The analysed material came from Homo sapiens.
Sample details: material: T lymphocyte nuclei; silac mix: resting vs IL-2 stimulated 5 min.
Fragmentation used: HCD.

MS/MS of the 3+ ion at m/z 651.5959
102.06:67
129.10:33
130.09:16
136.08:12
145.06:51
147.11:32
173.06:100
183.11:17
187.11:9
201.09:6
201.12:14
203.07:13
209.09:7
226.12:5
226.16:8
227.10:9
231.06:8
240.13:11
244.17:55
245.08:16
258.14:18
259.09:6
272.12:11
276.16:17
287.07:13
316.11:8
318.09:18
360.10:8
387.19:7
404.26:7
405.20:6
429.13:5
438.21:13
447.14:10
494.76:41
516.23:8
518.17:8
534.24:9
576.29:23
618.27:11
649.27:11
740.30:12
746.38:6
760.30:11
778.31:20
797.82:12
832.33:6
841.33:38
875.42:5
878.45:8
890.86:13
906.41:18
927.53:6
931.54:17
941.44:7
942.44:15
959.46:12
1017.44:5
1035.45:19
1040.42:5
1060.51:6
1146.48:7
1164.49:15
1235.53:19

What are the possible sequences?
1. [Carbamyl]-EVSDDEAEEKEDKEEE, probability 95%

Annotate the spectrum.
102.06 Imm-E | 145.06 a_1+ | 173.06 b_1+ | 259.09 y_2-H2O+ | 272.12 b_2+ | 316.11 DEA internal | 318.09 SDD internal | 360.10 DDE internal | 387.19 EEK internal | 447.14 SDDE internal | 516.23 y_4-H2O+ | 534.24 y_4+ | 618.27 y_10++ | 649.27 y_5+ | 740.30 y_12++ | 760.30 y_6-H2O+ | 778.31 y_6+ | 797.82 y_13++ | 832.33 y_14-H2O++ | 841.33 y_14++ | 890.86 y_15++ | 906.41 y_7+ | 1017.44 y_8-H2O+ | 1035.45 y_8+ | 1146.48 y_9-H2O+ | 1164.49 y_9+ | 1235.53 y_10+